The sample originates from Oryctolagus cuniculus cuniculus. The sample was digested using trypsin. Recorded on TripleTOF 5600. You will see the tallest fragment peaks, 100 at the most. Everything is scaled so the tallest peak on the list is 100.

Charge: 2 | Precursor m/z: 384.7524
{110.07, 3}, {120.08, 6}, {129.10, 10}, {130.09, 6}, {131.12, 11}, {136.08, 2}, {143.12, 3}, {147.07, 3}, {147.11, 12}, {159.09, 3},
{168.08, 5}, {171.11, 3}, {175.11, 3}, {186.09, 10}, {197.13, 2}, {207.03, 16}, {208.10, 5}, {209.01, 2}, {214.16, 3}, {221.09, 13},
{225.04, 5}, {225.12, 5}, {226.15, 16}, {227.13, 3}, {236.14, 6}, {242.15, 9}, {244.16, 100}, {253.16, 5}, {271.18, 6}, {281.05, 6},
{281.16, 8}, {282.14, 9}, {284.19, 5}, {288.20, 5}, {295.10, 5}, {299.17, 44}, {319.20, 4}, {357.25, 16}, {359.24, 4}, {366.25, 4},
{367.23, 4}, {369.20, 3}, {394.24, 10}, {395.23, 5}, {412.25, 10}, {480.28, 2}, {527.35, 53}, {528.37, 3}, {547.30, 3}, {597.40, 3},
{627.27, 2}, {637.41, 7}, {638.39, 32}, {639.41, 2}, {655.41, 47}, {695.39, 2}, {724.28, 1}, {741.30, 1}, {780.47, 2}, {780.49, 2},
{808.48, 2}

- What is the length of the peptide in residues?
  The peptide is 7 residues long.

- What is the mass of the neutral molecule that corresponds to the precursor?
  Taking the proton mass 1.00728 off the m/z and then multiplying by 2 gives 767.490 Da.

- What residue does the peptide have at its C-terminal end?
  Lysine, i.e. K.

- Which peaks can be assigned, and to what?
  147.11: y1 +K
244.16: y2 +P
357.25: y3 +L
527.35: y5 +GL
655.41: y6 +Q
242.15: b2 +IQ
299.17: b3 +G
412.25: b4 +L
129.10: y1-H2O
226.15: y2-H2O
638.39: y6-NH3
225.12: b2-NH3
281.16: b3-H2O
282.14: b3-NH3
394.24: b4-H2O
214.16: a2
271.18: a3
143.12: int GL-CO
171.11: int GL
186.09: int QG

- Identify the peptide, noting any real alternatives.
  IQGLLPK 0.99